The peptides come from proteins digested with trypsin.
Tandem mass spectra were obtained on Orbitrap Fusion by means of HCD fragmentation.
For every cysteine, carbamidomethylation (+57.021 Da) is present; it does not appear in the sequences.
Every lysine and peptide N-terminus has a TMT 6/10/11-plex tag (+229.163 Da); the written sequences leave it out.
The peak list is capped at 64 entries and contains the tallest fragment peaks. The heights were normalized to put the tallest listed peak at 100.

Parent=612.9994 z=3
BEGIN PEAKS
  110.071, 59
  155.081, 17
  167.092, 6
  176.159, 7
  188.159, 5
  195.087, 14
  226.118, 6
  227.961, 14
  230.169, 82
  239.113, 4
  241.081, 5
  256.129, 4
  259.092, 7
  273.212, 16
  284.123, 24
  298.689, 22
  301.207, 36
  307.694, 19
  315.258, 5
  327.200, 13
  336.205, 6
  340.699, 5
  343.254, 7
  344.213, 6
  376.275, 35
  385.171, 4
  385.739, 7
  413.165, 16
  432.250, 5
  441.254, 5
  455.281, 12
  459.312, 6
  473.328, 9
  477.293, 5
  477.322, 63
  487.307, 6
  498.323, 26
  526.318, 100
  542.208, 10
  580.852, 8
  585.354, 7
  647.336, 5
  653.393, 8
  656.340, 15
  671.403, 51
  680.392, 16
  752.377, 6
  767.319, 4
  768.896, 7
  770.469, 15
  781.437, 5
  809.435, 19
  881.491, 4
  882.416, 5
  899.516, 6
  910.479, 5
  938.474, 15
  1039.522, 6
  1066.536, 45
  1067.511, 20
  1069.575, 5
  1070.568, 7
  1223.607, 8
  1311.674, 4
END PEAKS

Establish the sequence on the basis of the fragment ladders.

With a charge of 3+, the precursor at m/z 612.9994 amounts to 1835.976 Da as a neutral molecule.

y fragments, read from the C-terminus, starting with one water and one proton (19.018):
y1 376.275: +357.257 = K(+229.16)
y2 477.322: +101.047 = T
y4 671.403: +194.081 = maybe G + H; order not shown
y5 770.469: +99.066 = V
y6 899.516: +129.047 = E
y(n) 1311.674: +412.158 = unidentified residues
Between the last y ion and the whole peptide (MH+): 525.31 = unidentified residues

b series from the N-terminal end, starting value H+ (1.007):
b1 301.207: +300.200 = A with the terminal +229.16
b3 455.281: +154.074 = maybe G + P; order not shown
b4 526.318: +71.037 = A
b6 680.392: +154.074 = maybe G + P; order not shown
b7 809.435: +129.043 = E
b8 938.474: +129.039 = E
b9 1067.511: +129.037 = E
b(n) 1223.607: +156.096 = maybe R, or G + V; order not shown
Mass difference, last b ion to MH+ minus H2O: 595.37 = unidentified residues

The complement of y 671.403 lies 57.02 from b 1223.607: G
The complement of y 477.322 lies 137.06 from b 1223.607: H

Sequence with mass gaps: A(154.074 Da)A(154.074 Da)EEEVGHTK.

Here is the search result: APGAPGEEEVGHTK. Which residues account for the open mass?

PG accounts for the 154.074 gap (calc. 154.074).
PG accounts for the 154.074 gap (calc. 154.074).
Total: 1835.978 Da calculated, 1835.976 Da from the precursor.

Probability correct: 99%
Fragment assignments: imm H 110.07, int PG 155.08, int GH-CO 167.09, int GH 195.09, int PGA 226.12, intact tag 230.17, int HT 239.11, int EE-H2O 241.08, int EE 259.09, a1 273.21, int PGE 284.12, y3-H2O 2+ 298.69, b1 301.21, y3 2+ 307.69, y4-H2O 2+ 327.20, y4 2+ 336.21, y1 376.28, y5 2+ 385.74, int PGEE 413.17, y6-H2O 2+ 441.25, b3 455.28, y2-H2O 459.31, y2 477.32, a4 498.32, b4 526.32, int PGEEE 542.21, y10-H2O 2+ 647.34, y4-H2O 653.39, y10 2+ 656.34, y4 671.40, b6 680.39, y13 2+ 768.90, y5 770.47, a7 781.44, b7 809.44, y6 899.52, a8 910.48, b8 938.47, a9 1039.52, b9 1067.51, b11 1223.61, y10 1311.67